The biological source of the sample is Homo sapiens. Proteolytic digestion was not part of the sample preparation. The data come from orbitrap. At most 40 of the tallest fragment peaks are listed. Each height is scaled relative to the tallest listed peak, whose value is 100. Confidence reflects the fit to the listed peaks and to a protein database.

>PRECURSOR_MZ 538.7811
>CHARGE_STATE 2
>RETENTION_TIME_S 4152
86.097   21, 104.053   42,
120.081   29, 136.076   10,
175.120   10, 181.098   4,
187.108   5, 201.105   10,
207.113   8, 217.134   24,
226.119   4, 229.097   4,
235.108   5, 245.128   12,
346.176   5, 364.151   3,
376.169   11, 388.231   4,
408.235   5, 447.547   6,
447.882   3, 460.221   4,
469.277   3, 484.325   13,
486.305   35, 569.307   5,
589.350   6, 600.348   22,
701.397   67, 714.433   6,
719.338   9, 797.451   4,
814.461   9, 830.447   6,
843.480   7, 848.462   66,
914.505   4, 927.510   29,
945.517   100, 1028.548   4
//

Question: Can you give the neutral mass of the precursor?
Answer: M = (m/z − 1.00728) × 2 = 1075.548 Da.

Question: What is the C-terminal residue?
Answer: Arginine (R).

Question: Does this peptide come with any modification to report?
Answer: No, nothing to report.

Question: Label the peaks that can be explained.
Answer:
m/z 86.10: immonium L/I
m/z 104.05: immonium M
m/z 120.08: immonium F
m/z 175.12: y1
m/z 201.11: a2
m/z 217.13: int PF-28
m/z 245.13: int PF
m/z 346.18: int PFT
m/z 376.17: b3
m/z 460.22: int PFTN
m/z 469.28: y4-17
m/z 486.31: y4
m/z 600.35: y5
m/z 701.40: y6
m/z 830.45: y7-18
m/z 848.46: y7
m/z 927.51: y8-18
m/z 945.52: y8

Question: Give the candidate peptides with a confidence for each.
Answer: MPFTNPLTR 0.99

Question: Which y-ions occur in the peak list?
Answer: y1, y4, y5, y6, y7 and y8.

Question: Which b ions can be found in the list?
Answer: b3.